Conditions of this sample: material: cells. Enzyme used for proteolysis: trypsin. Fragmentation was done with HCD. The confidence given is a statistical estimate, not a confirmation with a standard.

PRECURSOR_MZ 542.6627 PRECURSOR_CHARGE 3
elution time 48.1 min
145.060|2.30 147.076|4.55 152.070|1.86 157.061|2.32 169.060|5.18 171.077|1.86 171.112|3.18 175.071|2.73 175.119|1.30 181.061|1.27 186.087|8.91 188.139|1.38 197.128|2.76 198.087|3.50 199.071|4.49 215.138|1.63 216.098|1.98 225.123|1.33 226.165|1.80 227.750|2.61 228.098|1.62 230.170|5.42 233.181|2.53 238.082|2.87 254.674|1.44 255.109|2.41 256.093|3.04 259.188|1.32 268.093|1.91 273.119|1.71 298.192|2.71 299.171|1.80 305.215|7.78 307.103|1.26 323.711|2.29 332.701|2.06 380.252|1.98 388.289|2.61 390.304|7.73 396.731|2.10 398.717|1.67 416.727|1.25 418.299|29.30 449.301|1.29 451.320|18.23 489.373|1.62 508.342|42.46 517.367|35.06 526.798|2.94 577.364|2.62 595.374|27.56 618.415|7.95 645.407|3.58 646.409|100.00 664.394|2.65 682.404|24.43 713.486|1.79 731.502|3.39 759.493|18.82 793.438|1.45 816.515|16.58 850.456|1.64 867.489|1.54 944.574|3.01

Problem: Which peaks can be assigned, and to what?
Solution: y1 at 451.320, y1++ at 226.165, y2 at 508.342, y2++ at 254.674, y3 at 595.374, y3++ at 298.192, y4 at 682.404, y6 at 867.489, b1 at 418.299, b2 at 517.367, b3 at 646.409, b4 at 759.493, b5 at 816.515, b6 at 944.574, y3-H2O at 577.364, y4-H2O at 664.394, y4-H2O++ at 332.701, y5-NH3 at 793.438, y5-H2O++ at 396.731, y6-NH3 at 850.456, a1 at 390.304, a2 at 489.373, a3 at 618.415, a4 at 731.502, int SG at 145.060, int SS-CO at 147.076, int SS-H2O at 157.061, int LG at 171.112, int SS at 175.071, int GQ at 186.087, int QS-H2O at 198.087, int QS at 216.098, int GQS-H2O at 255.109, int GQS at 273.119, int LGQ at 299.171, tag ion at 305.215

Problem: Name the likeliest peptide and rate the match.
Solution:
1. [+304.2071]-LVELGQSSGK[+304.2071] (very high)

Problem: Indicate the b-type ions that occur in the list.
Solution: b1, b2, b3, b4, b5 and b6.

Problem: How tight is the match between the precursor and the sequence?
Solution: theoretical_mz=542.6621; error=+1.1 ppm.

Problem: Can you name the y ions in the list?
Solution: y1, y2, y3, y4 and y6.